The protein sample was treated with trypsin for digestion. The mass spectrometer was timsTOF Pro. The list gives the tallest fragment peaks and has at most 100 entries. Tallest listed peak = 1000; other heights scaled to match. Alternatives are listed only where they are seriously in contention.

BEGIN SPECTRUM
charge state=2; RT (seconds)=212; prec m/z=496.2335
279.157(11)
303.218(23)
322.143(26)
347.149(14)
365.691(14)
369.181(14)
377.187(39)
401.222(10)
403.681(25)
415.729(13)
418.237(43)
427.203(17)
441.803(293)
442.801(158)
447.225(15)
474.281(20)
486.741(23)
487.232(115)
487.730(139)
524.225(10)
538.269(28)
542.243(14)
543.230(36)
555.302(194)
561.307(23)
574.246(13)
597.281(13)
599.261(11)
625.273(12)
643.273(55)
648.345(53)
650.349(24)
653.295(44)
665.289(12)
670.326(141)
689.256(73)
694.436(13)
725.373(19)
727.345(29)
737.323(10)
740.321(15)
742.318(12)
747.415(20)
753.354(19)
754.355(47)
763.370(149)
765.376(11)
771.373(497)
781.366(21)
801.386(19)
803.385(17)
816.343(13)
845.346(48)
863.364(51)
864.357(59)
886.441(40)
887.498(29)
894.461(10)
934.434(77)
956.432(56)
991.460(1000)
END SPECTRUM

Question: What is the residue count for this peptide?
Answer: Peptide length = 8 residues.

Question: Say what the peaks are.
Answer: 303.218 -> y2 +RK | 418.237 -> y3 +D | 555.302 -> y4 +H | 670.326 -> y5 +D | 771.373 -> y6 +T | 934.434 -> y7 +Y | 322.143 -> b3 +GYT | 689.256 -> b6 +DHD | 845.346 -> b7 +R | 401.222 -> y3-NH3 | 538.269 -> y4-NH3 | 653.295 -> y5-NH3 | 753.354 -> y6-H2O | 754.355 -> y6-NH3 | 377.187 -> y6-H2O^2 | 487.232 -> precursor-H2O^2 | 991.460 -> precursor | 487.730 -> precursor-H2O^2 iso1

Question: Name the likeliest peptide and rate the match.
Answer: GYTDHDRK (firm, 99%)

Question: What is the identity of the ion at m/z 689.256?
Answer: m/z 689.256 represents b6, namely the first 6 residues (GYTDHD), charge 1+.

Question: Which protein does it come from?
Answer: cGMP-dependent 3',5'-cyclic phosphodiesterase (Pde2a, Q922S4), residues 216 to 223; number of other genes with the same peptide: 1.

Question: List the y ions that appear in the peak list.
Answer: y2, y3, y4, y5, y6 and y7.